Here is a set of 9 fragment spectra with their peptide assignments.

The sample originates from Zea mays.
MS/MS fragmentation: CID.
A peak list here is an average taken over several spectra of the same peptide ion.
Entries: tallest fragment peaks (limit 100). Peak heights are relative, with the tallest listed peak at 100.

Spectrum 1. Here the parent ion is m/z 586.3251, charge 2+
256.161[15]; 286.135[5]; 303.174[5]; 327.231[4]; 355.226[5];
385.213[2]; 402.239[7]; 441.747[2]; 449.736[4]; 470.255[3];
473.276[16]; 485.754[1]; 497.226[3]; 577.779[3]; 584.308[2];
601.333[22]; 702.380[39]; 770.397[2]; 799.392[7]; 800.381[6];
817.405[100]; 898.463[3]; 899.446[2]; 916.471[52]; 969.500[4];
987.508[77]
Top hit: AIAVDTQAVQR
Confidence in the match: confident, 99%
Residues whose order the peaks leave open: A1-I2, Q10-R11
Peak labels:
256.161,b(3)
286.135,int. AVD
303.174,y(2)
327.231,a(4)
355.226,b(4)
385.213,y(3)-NH3
402.239,y(3)
449.736,y(8)-H2O²⁺
470.255,b(5)
473.276,y(4)
584.308,y(5)-NH3
601.333,y(5)
702.380,y(6)
770.397,b(8)
799.392,y(7)-H2O
800.381,y(7)-NH3
817.405,y(7)
898.463,y(8)-H2O
899.446,y(8)-NH3
916.471,y(8)
969.500,y(9)-H2O
987.508,y(9)

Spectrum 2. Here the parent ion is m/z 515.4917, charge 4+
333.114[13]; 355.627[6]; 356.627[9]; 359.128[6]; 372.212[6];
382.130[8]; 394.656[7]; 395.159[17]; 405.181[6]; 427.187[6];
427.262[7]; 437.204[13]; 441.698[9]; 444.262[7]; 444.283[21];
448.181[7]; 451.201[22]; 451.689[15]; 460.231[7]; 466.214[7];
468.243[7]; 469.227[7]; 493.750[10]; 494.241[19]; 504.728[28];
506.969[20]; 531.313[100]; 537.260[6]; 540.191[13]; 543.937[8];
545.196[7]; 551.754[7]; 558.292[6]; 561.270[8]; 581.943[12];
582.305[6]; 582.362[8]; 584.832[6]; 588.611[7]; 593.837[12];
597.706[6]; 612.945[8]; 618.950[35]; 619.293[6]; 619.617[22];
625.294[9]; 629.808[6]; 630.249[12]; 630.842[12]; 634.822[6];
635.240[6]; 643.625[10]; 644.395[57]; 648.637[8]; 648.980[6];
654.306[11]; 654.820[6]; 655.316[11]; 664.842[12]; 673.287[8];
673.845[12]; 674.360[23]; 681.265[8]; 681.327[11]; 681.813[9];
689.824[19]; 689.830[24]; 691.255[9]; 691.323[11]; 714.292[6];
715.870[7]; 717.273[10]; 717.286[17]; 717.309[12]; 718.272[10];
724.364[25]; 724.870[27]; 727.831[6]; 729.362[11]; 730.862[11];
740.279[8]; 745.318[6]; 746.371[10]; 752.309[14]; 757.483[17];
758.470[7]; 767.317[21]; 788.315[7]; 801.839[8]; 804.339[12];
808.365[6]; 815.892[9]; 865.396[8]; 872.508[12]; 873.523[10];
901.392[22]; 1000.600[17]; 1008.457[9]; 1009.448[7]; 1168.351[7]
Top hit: DAEDHIAWLLQHGC[Carbamidomethyl]HEK
Confidence in the match: confident, 99%
Residues whose order the peaks leave open: A2-E3, D4-H5, G13-K17
Peak labels:
448.181,y(7)²⁺
460.231,y(11)³⁺
504.728,y(8)²⁺
561.270,y(9)²⁺
581.943,y(14)³⁺
630.249,y(5)
648.637,y(16)³⁺
648.980,y(16)³⁺ M+1
654.306,y(10)²⁺
681.265,b(6)
681.327,y(11)-NH3²⁺
689.830,y(11)²⁺
746.371,y(12)²⁺
752.309,b(7)
767.317,y(6)
1008.457,y(8)
1009.448,y(8) M+1

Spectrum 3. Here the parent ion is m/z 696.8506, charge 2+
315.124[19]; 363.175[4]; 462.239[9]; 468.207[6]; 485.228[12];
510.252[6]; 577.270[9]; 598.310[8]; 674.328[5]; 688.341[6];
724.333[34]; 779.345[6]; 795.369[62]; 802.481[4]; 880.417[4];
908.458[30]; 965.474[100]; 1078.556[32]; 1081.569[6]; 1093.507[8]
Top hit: DAQIGIAFDVMGR
Confidence in the match: confident, 99%
Residues whose order the peaks leave open: D1-Q3, M11-R13
Peak labels:
315.124,b(3)
363.175,y(3)
462.239,y(4)
468.207,b(5)-NH3
485.228,b(5)
577.270,y(5)
598.310,b(6)
724.333,y(6)
795.369,y(7)
908.458,y(8)
965.474,y(9)
1078.556,y(10)

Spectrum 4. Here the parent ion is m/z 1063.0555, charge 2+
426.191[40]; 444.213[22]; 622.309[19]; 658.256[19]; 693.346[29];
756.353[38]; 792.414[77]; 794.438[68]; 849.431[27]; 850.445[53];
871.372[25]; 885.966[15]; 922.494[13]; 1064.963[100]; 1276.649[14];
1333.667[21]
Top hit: DPAAAPVAVGPGAEGAPPSQLPR
Confidence in the match: probable, 90%
Residues whose order the peaks leave open: D1-A4, P6-V7, P11-E14, G15-A16, P17-R23
Peak labels:
426.191,b(5)
622.309,b(7)
693.346,b(8)
792.414,b(9)
794.438,y(7)
849.431,b(10)
850.445,y(18)²⁺
885.966,y(19)²⁺
922.494,y(9)
1276.649,y(13)
1333.667,y(14)

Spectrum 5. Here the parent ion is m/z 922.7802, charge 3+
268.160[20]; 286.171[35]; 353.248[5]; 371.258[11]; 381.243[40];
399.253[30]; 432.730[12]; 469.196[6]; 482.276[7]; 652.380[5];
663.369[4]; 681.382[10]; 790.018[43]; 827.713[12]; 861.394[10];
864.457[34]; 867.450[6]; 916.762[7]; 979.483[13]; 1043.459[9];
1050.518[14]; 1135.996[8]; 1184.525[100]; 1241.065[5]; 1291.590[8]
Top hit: AITLPGQGEIMDMMEVADPDAVHAVR
Confidence in the match: probable, 90%
Residues whose order the peaks leave open: A1-I2, G6-Q7, G8-E9, I10-V16, P19-D20, A21-V22, H23-R26
Peak labels:
268.160,b(3)-H2O
286.171,b(3)
371.258,a(4)
381.243,b(4)-H2O
399.253,b(4)
432.730,y(8)²⁺
469.196,int. PGQGE
482.276,y(4)
652.380,y(6)
663.369,b(7)-H2O
681.382,b(7)
827.713,y(23)³⁺
861.394,y(24)³⁺
864.457,y(8)
867.450,b(9)
916.762,p-H2O³⁺
979.483,y(9)
1043.459,y(19)²⁺
1050.518,y(10)
1135.996,y(21)²⁺
1184.525,y(22)²⁺
1241.065,y(23)²⁺
1291.590,y(24)²⁺

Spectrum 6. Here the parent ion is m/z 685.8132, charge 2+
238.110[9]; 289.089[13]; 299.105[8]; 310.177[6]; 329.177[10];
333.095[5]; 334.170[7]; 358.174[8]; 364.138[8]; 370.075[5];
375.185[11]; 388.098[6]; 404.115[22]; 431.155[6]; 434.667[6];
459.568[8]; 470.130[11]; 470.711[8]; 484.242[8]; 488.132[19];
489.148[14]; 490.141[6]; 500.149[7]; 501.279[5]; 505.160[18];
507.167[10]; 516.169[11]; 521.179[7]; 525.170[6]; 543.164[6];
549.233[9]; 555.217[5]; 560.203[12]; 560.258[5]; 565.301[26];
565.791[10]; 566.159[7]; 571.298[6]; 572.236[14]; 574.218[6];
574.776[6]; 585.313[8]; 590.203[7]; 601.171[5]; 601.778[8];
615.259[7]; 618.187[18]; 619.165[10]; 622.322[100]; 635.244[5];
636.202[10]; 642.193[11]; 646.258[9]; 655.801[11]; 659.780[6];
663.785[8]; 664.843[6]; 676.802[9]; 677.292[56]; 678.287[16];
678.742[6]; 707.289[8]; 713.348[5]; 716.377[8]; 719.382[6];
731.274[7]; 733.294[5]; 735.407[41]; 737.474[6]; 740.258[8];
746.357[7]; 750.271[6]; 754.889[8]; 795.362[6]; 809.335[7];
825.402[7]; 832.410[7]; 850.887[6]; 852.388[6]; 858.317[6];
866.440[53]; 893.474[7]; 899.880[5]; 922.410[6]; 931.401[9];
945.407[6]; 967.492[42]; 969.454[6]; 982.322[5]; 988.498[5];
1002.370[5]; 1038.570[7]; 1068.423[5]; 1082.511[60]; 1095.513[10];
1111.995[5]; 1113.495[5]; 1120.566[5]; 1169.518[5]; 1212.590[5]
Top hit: C[Carbamidomethyl]QDTMIGGSFVR
Confidence in the match: confident, 99%
Residues whose order the peaks leave open: C1-Q2, G8-R12
Peak labels:
289.089,b(2)
334.170,int. SFV
404.115,b(3)
484.242,y(9)²⁺
488.132,b(4)-NH3
505.160,b(4)
565.301,y(5)
618.187,b(5)-H2O
619.165,b(5)-NH3
622.322,y(6)
636.202,b(5)
676.802,p-H2O²⁺
677.292,p-NH3²⁺
731.274,b(6)-H2O
735.407,y(7)
866.440,y(8)
967.492,y(9)
1082.511,y(10)

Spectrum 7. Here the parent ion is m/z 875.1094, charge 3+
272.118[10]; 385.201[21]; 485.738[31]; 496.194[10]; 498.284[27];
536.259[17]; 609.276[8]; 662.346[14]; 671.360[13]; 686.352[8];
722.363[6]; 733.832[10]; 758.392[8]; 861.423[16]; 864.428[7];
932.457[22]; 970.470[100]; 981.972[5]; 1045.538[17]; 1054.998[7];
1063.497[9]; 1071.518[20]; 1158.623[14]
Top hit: AAELLYEAALISSGYTPDSPAELGGK
Confidence in the match: probable, 90%
Residues whose order the peaks leave open: A1-E3, E7-A8, S12-Y15, P17-D18, P20-K26
Peak labels:
272.118,b(3)
385.201,b(4)
485.738,y(10)²⁺
498.284,b(5)
536.259,y(11)²⁺
609.276,y(12)-NH3²⁺
671.360,y(7)
758.392,y(8)
861.423,b(8)
932.457,b(9)
970.470,y(10)
981.972,y(20)²⁺
1045.538,b(10)
1054.998,y(21)-NH3²⁺
1063.497,y(21)²⁺
1071.518,y(11)
1158.623,b(11)

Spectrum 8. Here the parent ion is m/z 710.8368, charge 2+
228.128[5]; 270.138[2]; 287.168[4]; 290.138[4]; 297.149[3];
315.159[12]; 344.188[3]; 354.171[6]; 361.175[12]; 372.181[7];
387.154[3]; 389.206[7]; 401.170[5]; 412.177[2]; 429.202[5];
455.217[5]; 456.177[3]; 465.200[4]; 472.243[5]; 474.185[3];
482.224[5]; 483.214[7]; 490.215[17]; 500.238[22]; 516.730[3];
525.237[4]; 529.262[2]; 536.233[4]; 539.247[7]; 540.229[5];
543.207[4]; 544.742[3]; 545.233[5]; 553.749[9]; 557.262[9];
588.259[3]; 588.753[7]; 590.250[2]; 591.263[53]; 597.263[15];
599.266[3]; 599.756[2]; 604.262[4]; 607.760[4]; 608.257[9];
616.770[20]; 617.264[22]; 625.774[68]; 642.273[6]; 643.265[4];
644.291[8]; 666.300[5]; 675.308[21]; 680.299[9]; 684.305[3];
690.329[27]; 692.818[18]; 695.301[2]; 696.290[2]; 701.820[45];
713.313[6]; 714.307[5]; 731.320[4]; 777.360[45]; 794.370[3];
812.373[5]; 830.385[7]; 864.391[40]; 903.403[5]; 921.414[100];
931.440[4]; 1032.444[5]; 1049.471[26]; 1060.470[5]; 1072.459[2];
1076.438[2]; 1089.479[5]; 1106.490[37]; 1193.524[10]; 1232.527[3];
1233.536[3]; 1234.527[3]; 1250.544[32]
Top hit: AVGSGQGSSVTEADR
Confidence in the match: confident, 99%
Residues whose order the peaks leave open: D14-R15
Peak labels:
228.128,b(3)
287.168,a(4)
290.138,y(2)
297.149,b(4)-H2O
315.159,b(4)
344.188,a(5)
354.171,b(5)-H2O
361.175,y(3)
372.181,b(5)
472.243,a(6)
482.224,b(6)-H2O
483.214,b(6)-NH3
490.215,y(4)
500.238,b(6)
516.730,y(10)-NH3²⁺
525.237,y(10)²⁺
529.262,a(7)
539.247,b(7)-H2O
540.229,b(7)-NH3
544.742,y(11)-H2O²⁺
545.233,y(11)-NH3²⁺
553.749,y(11)²⁺
557.262,b(7)
588.259,y(12)-H2O²⁺
588.753,y(12)-NH3²⁺
591.263,y(5)
597.263,y(12)²⁺
616.770,y(13)-H2O²⁺
617.264,y(13)-NH3²⁺
625.774,y(13)²⁺
644.291,b(8)
666.300,y(14)-H2O²⁺
675.308,y(14)²⁺
690.329,y(6)
701.820,p-H2O²⁺
713.313,b(9)-H2O
714.307,b(9)-H2O M+1
731.320,b(9)
777.360,y(7)
812.373,b(10)-H2O
830.385,b(10)
864.391,y(8)
903.403,y(9)-H2O
921.414,y(9)
931.440,b(11)
1032.444,y(10)-NH3
1049.471,y(10)
1060.470,b(12)
1106.490,y(11)
1193.524,y(12)
1232.527,y(13)-H2O
1233.536,y(13)-H2O M+1
1234.527,y(13)-H2O M+2
1250.544,y(13)

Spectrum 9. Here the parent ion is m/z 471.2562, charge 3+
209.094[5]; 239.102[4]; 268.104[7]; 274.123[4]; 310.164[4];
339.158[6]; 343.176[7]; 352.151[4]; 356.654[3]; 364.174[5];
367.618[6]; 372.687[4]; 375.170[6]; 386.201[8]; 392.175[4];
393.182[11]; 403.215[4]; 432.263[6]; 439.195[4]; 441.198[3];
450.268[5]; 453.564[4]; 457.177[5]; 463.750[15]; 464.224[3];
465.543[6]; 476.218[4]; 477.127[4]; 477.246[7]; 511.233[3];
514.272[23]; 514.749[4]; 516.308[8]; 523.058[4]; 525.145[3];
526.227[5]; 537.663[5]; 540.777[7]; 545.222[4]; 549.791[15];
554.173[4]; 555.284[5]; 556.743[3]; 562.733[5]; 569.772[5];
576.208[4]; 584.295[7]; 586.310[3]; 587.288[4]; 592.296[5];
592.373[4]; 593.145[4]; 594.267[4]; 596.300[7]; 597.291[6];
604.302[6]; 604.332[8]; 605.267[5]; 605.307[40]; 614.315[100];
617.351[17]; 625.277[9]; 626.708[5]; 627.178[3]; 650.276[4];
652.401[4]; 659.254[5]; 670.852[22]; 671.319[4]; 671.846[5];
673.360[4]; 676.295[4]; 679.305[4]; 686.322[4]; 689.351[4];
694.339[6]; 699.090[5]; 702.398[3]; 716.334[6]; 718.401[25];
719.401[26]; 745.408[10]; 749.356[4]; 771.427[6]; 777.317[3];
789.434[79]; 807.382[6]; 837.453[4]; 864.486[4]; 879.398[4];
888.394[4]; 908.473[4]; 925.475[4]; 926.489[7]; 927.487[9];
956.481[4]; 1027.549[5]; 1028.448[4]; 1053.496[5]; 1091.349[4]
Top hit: ALEATHATTLLDR
Confidence in the match: confident, 99%
Residues whose order the peaks leave open: L10-R13
Peak labels:
386.201,y(3)-NH3
463.750,y(8)²⁺
514.272,y(9)²⁺
516.308,y(4)
540.777,y(10)-H2O²⁺
549.791,y(10)²⁺
605.307,b(6)-H2O
614.315,y(11)²⁺
617.351,y(5)
670.852,y(12)²⁺
694.339,b(7)
718.401,y(6)
771.427,y(7)-H2O
789.434,y(7)
908.473,y(8)-H2O
926.489,y(8)
1027.549,y(9)